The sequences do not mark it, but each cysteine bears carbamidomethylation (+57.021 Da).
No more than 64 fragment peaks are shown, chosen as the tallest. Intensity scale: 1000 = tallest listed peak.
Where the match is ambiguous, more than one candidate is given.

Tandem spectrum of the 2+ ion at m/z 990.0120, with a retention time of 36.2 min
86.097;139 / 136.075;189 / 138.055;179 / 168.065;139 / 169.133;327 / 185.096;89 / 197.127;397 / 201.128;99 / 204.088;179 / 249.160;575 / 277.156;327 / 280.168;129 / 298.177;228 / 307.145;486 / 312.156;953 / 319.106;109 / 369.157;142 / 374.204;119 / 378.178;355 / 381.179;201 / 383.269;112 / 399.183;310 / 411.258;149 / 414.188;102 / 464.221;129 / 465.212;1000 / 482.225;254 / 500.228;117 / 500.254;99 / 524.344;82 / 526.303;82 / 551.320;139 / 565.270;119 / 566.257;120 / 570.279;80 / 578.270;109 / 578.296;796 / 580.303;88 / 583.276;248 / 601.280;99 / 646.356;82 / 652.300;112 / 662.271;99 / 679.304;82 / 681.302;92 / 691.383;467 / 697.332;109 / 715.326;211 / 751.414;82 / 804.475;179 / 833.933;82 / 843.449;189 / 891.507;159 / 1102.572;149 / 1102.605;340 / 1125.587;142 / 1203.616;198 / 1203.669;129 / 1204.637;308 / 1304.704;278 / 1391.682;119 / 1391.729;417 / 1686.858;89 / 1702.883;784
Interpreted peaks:
  307.145 y2
  378.178 y3
  465.212 y4
  578.296 y5
  691.383 y6
  804.475 y7
  891.507 y8
  1102.605 y10
  1203.616 y11
  1304.704 y12
  1391.729 y13
  1702.883 y16
  277.156 b2
  374.204 b3
  249.160 a2
  169.133 internal PV-CO
  197.127 internal PV
  280.168 internal PSL-H2O
  298.177 internal PSL
  312.156 internal PVD
  319.106 internal SAC
  524.344 internal PSLIL
  86.097 imm. L/I
  136.075 imm. Y
Match: YLPVDSTTNPSLILSACK (confidence 99%)
PTMs: only the fixed ones; Formula: C87H143N21O29S; Precursor mass error: +0.7 ppm; Bonds covered: 13 of 17; Residues whose order the peaks leave open: Y1-L2, V4-D5, N9-P10, C17-K18

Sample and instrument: Species of origin: Schistosoma haematobium. Recorded for this sample: run type: fraction series; strain: Egyptian strain; extract: OFFGEL fraction, trypsin digest; fraction: 9. Digested with trypsin. The mass spectrometer used for acquisition was TripleTOF 5600.